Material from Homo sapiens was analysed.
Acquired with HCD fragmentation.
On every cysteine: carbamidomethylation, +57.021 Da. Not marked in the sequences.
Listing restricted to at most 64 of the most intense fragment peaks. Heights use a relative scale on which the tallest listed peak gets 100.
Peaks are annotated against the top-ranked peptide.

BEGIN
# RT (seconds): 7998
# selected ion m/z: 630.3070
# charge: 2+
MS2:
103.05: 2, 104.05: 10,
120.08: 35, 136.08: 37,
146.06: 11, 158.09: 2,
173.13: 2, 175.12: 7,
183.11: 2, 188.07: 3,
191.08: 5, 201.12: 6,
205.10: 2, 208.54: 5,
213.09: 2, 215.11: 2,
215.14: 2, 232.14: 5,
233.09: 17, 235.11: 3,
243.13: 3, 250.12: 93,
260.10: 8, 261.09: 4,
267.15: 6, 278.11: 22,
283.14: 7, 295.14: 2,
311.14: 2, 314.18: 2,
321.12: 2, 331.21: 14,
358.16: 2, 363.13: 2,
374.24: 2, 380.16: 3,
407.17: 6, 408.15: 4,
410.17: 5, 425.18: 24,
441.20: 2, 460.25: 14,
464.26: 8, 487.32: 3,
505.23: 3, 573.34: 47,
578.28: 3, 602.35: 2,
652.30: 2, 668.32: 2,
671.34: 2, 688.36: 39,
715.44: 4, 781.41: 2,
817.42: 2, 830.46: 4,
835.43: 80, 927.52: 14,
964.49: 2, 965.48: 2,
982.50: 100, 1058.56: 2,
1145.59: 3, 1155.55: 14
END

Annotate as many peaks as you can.
y1 = 175.12 | y2 = 232.14 | y3 = 331.21 | y4 = 460.25 | y5 = 573.34 | y6 = 688.36 | y7 = 835.43 | y8 = 982.50 | b2 = 278.11 | b3 = 425.18 | y1-NH3 = 158.09 | y2-NH3 = 215.11 | y3-NH3 = 314.18 | y6-NH3 = 671.34 | y7-H2O = 817.42 | y8-H2O = 964.49 | y8-NH3 = 965.48 | b2-H2O = 260.10 | b2-NH3 = 261.09 | b3-H2O = 407.17 | b3-NH3 = 408.15 | a2 = 250.12 | IE-CO internal = 215.14 | IE internal = 243.13 | FF-CO internal = 267.15 | YF-CO internal = 283.14 | FF internal = 295.14 | YF internal = 311.14 | DIE internal = 358.16 | FFD internal = 410.17 | FDIE internal = 505.23 | imm(F) = 120.08 | imm(Y) = 136.08

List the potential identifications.
NYFFDIEVGR
Assignment confidence: 0.99
Other candidates: none

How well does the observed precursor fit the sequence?
The computed m/z is 630.3064; the error is therefore +1.0 ppm.

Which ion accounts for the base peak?
You are looking at y8 at m/z 982.50, which corresponds to the last 8 residues (FFDIEVGR), charge 1+.